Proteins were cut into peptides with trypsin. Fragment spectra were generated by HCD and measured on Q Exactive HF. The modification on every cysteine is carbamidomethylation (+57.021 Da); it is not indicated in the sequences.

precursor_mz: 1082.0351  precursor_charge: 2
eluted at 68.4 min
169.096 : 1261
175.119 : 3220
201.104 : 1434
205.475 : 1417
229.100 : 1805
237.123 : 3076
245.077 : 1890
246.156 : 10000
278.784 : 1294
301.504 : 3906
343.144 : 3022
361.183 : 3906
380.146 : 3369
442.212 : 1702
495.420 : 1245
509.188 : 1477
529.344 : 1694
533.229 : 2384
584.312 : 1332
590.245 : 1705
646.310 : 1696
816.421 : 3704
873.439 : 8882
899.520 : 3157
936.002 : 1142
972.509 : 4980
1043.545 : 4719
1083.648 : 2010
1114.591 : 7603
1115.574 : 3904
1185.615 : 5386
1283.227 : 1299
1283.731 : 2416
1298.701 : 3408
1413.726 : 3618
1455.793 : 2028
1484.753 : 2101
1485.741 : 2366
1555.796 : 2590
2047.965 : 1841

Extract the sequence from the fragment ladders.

For precursor m/z 1082.0351 and charge 2+: neutral mass 2162.056 Da.

The y ions, taken from the C-terminus, build up from water plus a proton (19.018):
y1 175.119: +156.101 = R
y2 246.156: +71.037 = A
y3 361.183: +115.027 = D
y5 533.229: +172.046 = maybe D + G; order not shown
y6 646.310: +113.081 = L/I
y8 816.421: +170.111 = maybe A + V, or G + L/I; order not shown
y9 873.439: +57.018 = G
y10 972.509: +99.070 = V
y11 1043.545: +71.036 = A
y12 1114.591: +71.046 = A
y13 1185.615: +71.024 = A
y14 1298.701: +113.086 = L/I
y15 1413.726: +115.025 = D
y16 1484.753: +71.027 = A
y17 1555.796: +71.043 = A
What is left from the last y ion to MH+: 607.27 = a gap of unknown composition

Here is the b series, read from the N-terminus and starting from a proton (1.007):
b? 380.146: +379.139 = a gap of unknown composition
b? 509.188: +129.042 = E

Joining the ladders at b 509.188 and y 1555.796: 99.09 = V

Sequence with mass gaps: {379.139}EVAADLAAAVG{170.111}L{172.046}DAR. Any L could be I.

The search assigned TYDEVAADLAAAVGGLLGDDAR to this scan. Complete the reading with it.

TYD weighs 379.138, for the gap of 379.139.
GL weighs 170.106, for the gap of 170.111.
GD weighs 172.048, for the gap of 172.046.
The whole peptide comes to 2162.049 Da, against 2162.056 measured.

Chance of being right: 99%
Peaks accounted for: 175.119: y1; 237.123: a2; 245.077: DE internal; 246.156: y2; 361.183: y3; 380.146: b3; 509.188: b4; 533.229: y5; 584.312: y13-18(2+); 590.245: b5-18; 646.310: y6; 816.421: y8; 873.439: y9; 972.509: y10; 1043.545: y11; 1114.591: y12; 1185.615: y13; 1298.701: y14; 1413.726: y15; 1484.753: y16; 1555.796: y17